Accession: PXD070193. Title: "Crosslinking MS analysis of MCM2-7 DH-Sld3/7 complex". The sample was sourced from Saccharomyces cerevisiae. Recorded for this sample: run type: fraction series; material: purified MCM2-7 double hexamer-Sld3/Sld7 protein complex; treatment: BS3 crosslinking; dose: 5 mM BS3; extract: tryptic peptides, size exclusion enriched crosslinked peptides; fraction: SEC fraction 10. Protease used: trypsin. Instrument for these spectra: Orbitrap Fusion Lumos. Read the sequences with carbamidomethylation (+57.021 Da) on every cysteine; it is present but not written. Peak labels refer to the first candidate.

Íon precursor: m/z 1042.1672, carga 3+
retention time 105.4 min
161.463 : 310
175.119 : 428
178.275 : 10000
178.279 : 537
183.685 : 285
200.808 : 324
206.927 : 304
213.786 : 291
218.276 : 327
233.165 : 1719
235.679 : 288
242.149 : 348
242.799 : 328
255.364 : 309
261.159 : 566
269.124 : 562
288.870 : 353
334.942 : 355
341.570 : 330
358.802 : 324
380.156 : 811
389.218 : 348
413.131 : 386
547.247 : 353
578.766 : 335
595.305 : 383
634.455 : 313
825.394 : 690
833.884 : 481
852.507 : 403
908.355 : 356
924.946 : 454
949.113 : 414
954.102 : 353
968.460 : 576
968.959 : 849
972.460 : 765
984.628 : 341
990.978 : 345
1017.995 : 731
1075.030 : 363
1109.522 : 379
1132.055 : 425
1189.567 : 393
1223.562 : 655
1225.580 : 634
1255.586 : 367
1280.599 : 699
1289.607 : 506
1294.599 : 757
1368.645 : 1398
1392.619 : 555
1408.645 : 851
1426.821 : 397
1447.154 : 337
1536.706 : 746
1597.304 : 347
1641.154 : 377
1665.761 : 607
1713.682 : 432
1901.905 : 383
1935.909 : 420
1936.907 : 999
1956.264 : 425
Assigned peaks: 175.119 -> y1, 595.305 -> y4, 825.394 -> y6, 972.460 -> y7, 1109.522 -> y8, 1223.562 -> y9, 1294.599 -> y10, 1408.645 -> y11, 1536.706 -> y12, 924.946 -> y15 2+, 1935.909 -> y16, 968.460 -> y16 2+, 1017.995 -> y17 2+, 1132.055 -> y19 2+, 1289.607 -> y22 2+, 1368.645 -> y24 2+, 261.159 -> b2, 389.218 -> b3, 1189.567 -> b11, 1901.905 -> b18, 1280.599 -> y22-H2O 2+, 233.165 -> a2, 968.959 -> y16 2+ 13C
Sequence: FLQGTQ(+0.98)ADDLVSAIQQNANHFTELFCR, toss-up